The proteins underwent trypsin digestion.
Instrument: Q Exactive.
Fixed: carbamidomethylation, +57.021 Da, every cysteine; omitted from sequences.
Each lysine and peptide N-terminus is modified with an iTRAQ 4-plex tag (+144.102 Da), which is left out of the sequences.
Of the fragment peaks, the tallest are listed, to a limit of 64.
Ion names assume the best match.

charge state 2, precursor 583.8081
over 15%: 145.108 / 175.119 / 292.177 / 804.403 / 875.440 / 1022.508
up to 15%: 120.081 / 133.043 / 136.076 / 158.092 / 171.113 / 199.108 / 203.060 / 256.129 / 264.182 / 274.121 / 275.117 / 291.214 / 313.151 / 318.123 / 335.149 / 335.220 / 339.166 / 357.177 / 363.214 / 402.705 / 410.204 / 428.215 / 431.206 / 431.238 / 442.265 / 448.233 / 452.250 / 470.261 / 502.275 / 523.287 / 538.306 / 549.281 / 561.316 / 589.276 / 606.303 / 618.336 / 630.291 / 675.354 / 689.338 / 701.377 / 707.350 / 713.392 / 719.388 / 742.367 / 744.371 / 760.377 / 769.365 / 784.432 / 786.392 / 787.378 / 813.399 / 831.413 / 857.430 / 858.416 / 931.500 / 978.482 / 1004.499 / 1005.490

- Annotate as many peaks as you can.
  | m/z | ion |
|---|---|
| 120.081 | F immonium |
| 133.043 | C(cam) immonium |
| 145.108 | intact tag |
| 158.092 | y1-NH3 |
| 171.113 | internal PT-CO |
| 175.119 | y1 |
| 199.108 | internal PT |
| 256.129 | internal PTG |
| 264.182 | a1 |
| 274.121 | internal IC |
| 292.177 | b1 |
| 318.123 | y2-NH3 |
| 335.149 | y2 |
| 335.220 | a2 |
| 357.177 | internal PTGT |
| 363.214 | b2 |
| 402.705 | y7++ |
| 431.206 | y3-NH3 |
| 448.233 | y3 |
| 470.261 | internal PTGTI |
| 549.281 | y4 |
| 561.316 | b4 |
| 589.276 | y5-NH3 |
| 606.303 | y5 |
| 618.336 | b5 |
| 630.291 | internal PTGTIC |
| 689.338 | y6-H2O |
| 701.377 | b6-H2O |
| 707.350 | y6 |
| 719.388 | b6 |
| 786.392 | y7-H2O |
| 787.378 | y7-NH3 |
| 804.403 | y7 |
| 857.430 | y8-H2O |
| 858.416 | y8-NH3 |
| 875.440 | y8 |

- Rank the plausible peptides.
  * FAPTGTICR	99%

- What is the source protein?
  A disintegrin and metallopeptidase domain 4 (Adam4, Q8CGQ2), residues 471 to 479 (not unique: other genes encoding it, 2).

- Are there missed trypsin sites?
  No, none.

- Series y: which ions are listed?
  y1, y2, y3, y4, y5, y6, y7 and y8.